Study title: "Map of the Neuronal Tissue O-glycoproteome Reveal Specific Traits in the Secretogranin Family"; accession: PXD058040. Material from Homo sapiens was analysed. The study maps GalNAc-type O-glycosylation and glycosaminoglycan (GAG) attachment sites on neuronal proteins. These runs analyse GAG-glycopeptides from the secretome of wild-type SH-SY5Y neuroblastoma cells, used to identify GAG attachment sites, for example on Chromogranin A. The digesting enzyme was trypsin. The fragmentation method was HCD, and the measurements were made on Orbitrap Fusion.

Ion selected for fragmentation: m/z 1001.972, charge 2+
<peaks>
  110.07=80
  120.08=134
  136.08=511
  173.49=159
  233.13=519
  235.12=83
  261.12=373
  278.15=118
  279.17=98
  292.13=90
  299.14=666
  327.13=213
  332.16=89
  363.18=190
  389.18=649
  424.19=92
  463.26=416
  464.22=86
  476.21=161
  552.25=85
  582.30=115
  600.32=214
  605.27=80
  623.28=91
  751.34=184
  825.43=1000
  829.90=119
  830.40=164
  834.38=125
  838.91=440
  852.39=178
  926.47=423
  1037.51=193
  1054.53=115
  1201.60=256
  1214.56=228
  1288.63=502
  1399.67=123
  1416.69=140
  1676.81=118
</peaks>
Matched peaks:
mz,ion
279.17,y2
463.26,y4
600.32,y5
825.43,y7
926.47,y8
1054.53,y9
1201.60,y10
1288.63,y11
1416.69,y12
1676.81,y14
838.91,y14 2+
327.13,b2
424.19,b3
582.30,y5-H2O
1037.51,y9-NH3
1399.67,y12-NH3
829.90,y14-H2O 2+
830.40,y14-NH3 2+
299.14,a2
233.13,internal YP-CO
235.12,internal HP
261.12,internal YP
292.13,internal YQ
332.16,internal PSF
363.18,internal PQH
389.18,internal PYQ
464.22,internal TPQH
476.21,internal PYQS
552.25,internal YPYQ
623.28,internal PYQSF
751.34,internal PYQSFQ
110.07,imm. H
120.08,imm. F
136.08,imm. Y
Suggested sequence: YYPYQSFQTPQHPSFL
How sure: 0.99
Modified residues: none
Elemental formula: C97H127N21O26
Matched intensity: 91%
Protein match: Galectin-3-binding protein (LGALS3BP, Q08380)
Species: Homo sapiens
Measured neutral mass: 2001.929 Da